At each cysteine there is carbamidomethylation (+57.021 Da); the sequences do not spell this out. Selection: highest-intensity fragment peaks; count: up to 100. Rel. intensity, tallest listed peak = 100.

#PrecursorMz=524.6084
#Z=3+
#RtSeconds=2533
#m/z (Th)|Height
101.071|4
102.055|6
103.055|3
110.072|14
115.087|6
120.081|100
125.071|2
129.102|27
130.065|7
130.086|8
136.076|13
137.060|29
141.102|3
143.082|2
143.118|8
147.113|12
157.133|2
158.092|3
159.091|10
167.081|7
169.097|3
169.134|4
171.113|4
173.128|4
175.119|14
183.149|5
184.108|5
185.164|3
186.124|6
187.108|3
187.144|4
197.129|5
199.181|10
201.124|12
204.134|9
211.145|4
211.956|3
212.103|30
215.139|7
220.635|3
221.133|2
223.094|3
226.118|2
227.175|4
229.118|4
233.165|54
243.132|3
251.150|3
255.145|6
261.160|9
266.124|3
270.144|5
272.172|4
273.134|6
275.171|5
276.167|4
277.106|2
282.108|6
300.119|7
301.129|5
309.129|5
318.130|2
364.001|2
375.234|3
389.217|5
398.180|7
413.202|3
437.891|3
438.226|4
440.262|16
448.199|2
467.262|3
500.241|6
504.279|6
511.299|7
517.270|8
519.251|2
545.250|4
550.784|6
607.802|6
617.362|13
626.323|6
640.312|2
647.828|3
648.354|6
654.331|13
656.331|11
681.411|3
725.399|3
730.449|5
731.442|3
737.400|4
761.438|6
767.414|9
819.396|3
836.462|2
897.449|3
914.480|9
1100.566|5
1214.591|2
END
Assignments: 120.081: imm F | 233.165: a2 | 212.103: int. PN | 129.102: y1-H2O | 110.072: imm H | 654.331: y6 | 147.113: y1 | 656.331: y11 2+ | 159.091: imm W | 261.160: b2 | 914.480: y8 | 767.414: y7 | 204.134: y2 | 130.086: y1-NH3 | 517.270: y5 | 398.180: int. PNW | 500.241: y5-NH3 | 550.784: y9 2+ | 607.802: y10 2+ | 186.124: y2-H2O | 273.134: int. NW-CO | 1100.566: y9 | 389.217: y4 | 275.171: y3 | 301.129: int. NW | 184.108: int. PN-CO | 183.149: int. IP-CO | 438.226: y11 3+ iso1 | 545.250: int. PNWF | 101.071: imm Q | 211.145: int. IP | 437.891: y11 3+ | 266.124: int. HQ | 187.108: y2-NH3 | 251.150: int. LH | 897.449: y8-NH3 | 448.199: int. NWF
Ranking:
- FIPNWFLHQNAGK (near certain)
Modifications: none | Calculated monoisotopic mass: 1570.8045 Da | Bond coverage: 11 of 12 | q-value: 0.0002 | Precursor neutral mass: 1570.803 Da | Residues whose order the peaks leave open: F1-I2

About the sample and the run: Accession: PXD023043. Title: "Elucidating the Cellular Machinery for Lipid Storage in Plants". The sample under study is from Nicotiana benthamiana. Sample details: material: leaf GFP affinity capture eluate; extract: GFP-Trap pull-down, in-gel trypsin digest. The protease used was trypsin. Instrument for these spectra: Q Exactive.